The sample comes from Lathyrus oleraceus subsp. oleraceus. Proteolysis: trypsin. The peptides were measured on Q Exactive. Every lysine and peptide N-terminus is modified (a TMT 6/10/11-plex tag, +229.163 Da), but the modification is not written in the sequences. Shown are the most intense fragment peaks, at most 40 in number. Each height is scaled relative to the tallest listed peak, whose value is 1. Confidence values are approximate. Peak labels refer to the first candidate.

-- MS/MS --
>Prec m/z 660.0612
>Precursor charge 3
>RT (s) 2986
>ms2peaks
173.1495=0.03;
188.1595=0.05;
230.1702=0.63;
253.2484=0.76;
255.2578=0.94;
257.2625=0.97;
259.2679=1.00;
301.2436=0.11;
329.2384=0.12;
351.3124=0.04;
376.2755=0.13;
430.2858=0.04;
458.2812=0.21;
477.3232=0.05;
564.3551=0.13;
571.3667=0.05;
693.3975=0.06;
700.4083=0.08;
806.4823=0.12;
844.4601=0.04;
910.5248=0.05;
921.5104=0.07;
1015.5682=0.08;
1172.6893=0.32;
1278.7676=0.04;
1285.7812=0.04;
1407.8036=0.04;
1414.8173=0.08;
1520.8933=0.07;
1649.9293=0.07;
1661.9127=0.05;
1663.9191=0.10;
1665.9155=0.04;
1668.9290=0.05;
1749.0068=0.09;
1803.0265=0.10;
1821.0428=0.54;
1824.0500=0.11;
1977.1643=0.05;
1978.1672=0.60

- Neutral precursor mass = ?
  Take the m/z, subtract 1.00728, multiply what remains by 3, and you get 1977.162 Da.

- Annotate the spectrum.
  intact tag (230.1702) | a1 (301.2436) | b1 (329.2384) | y1 (376.2755) | a2 (430.2858) | b2 (458.2812) | y2 (477.3232) | y3 (564.3551) | b3 (571.3667) | y4 (693.3975) | b4 (700.4083) | y5 (806.4823) | y6 (921.5104) | b6 (1172.6893) | y7 (1278.7676) | b7 (1285.7812) | y8 (1407.8036) | b8 (1414.8173) | y9 (1520.8933) | y10 (1649.9293) | parent (1978.1672)

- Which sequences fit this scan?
  VEIEKDLESTK
Reliability: secure

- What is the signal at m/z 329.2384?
  m/z 329.2384 is b1: the first residue (V), charge 1+.

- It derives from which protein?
  Uncharacterized protein (KIW84_032973, A0A9D4XWD7, Pisum sativum), residues 22 to 32.

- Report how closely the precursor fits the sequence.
  Since the calculated m/z is 660.0607, the error works out to +0.8 ppm.